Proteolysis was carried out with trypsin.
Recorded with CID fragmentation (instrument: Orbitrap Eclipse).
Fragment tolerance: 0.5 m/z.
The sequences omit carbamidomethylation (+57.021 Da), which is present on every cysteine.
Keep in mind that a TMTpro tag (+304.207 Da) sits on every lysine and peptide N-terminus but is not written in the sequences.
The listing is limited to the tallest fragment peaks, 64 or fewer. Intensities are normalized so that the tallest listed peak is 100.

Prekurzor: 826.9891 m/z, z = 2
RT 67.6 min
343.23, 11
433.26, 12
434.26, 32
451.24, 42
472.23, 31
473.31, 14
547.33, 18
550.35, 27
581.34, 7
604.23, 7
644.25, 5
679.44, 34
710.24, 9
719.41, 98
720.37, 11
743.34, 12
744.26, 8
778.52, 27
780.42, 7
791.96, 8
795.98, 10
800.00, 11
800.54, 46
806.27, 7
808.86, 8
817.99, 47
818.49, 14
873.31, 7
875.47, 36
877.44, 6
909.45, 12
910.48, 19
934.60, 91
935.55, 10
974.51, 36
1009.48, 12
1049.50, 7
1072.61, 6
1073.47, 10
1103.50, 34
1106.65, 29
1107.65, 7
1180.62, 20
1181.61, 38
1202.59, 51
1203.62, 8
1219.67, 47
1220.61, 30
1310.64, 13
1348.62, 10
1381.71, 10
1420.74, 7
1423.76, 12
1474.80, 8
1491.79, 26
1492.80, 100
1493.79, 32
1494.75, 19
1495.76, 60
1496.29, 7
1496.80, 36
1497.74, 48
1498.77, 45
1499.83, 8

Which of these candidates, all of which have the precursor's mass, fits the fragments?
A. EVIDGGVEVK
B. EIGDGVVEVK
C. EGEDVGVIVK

B

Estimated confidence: confident, 99%
Explained peaks:
719.41	b4
934.60	y6
1202.59	b9
1219.67	y9
817.99	parent-18(2+)
451.24	y1
974.51	b7
875.47	b6
679.44	y3
1103.50	b8
434.26	b1
1220.61	y9+i
1106.65	y8
550.35	y2
778.52	y4
547.33	b2
433.26	y1-18
720.37	b4+i
935.55	y6+i
1203.62	b9+i
604.23	b3
1107.65	y8+i
1049.50	y7
877.44	y5